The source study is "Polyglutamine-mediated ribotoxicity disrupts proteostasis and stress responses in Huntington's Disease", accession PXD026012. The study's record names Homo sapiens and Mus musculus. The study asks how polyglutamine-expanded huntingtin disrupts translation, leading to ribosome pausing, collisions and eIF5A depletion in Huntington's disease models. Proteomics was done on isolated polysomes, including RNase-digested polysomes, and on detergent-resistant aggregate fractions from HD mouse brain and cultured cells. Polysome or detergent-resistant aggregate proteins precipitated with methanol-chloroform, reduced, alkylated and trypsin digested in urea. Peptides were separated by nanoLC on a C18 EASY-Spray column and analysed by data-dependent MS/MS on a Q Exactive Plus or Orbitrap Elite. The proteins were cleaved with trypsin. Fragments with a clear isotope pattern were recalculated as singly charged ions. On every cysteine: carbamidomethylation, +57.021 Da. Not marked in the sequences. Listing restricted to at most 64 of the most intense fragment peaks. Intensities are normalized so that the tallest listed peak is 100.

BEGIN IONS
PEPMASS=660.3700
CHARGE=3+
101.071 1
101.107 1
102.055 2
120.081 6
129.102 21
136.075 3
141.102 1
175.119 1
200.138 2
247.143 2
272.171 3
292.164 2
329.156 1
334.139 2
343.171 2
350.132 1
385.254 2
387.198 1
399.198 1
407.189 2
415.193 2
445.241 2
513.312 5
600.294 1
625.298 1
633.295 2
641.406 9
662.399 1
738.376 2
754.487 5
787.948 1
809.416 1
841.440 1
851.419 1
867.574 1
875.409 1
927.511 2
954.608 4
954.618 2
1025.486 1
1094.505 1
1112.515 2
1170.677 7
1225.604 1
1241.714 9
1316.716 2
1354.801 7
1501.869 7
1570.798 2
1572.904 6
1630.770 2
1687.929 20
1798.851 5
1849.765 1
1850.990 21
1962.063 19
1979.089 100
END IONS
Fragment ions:
mz,ion
101.071,Imm-Q
101.107,a1
102.055,Imm-E
120.081,Imm-F
136.075,Imm-Y
175.119,y1
272.171,y2
292.164,b2
334.139,int(DAF)
350.132,int(YDA)
385.254,y3
407.189,b3
513.312,y4
625.298,b5
641.406,y5
738.376,b6
754.487,y6
809.416,b7
867.574,y7
954.608,y8
1025.486,b9
1094.505,b10-H2O
1112.515,b10
1170.677,y10
1225.604,b11
1241.714,y11
1354.801,y12
1501.869,y13
1572.904,y14
1687.929,y15
1850.990,y16
1979.089,precursor
Match: KYDAFLASESLIKQIPR
Match confidence: 99%
Runners-up: none found
Mods: none | Elemental formula: C91H147N23O26 | Monoisotopic mass: 1978.0888 Da | Order not shown by the fragments: S8-E9